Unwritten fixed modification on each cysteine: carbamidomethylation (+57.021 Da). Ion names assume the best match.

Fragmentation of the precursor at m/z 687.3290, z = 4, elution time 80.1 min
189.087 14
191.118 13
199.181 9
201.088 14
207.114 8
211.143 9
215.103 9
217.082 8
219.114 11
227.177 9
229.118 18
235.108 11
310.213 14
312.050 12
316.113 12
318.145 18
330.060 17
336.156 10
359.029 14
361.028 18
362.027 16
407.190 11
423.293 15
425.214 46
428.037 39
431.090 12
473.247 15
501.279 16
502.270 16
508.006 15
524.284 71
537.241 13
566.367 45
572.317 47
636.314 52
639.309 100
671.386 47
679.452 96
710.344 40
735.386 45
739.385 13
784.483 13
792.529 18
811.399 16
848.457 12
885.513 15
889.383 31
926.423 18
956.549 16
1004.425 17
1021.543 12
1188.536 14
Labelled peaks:
ion	m/z
y5	639.309
y4	524.284
y3	425.214
y6	710.344
y8	926.423
b3-18	318.145
y7	811.399
b5-18	502.270
b2	189.087
b4	407.190
b3	336.156
Putative peptide: TSFALLDAFVDHGFDAIDTADVYSR, probability 90%
Modifications: none | Calculated mass: 2745.2922 Da | Error: -1.9 ppm | Intensity explained: 30% | Bonds covered: 9 of 24 | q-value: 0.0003 | Measured neutral mass: 2745.287 Da | Order not shown by the fragments: T1-S2, L5-I17, Y23-R25

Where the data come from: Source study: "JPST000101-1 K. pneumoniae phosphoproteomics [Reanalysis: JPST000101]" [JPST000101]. The sample was taken from Klebsiella pneumoniae. Sample details: extract: phosphopeptide enrichment. Protease: trypsin. Acquired on TripleTOF 5600.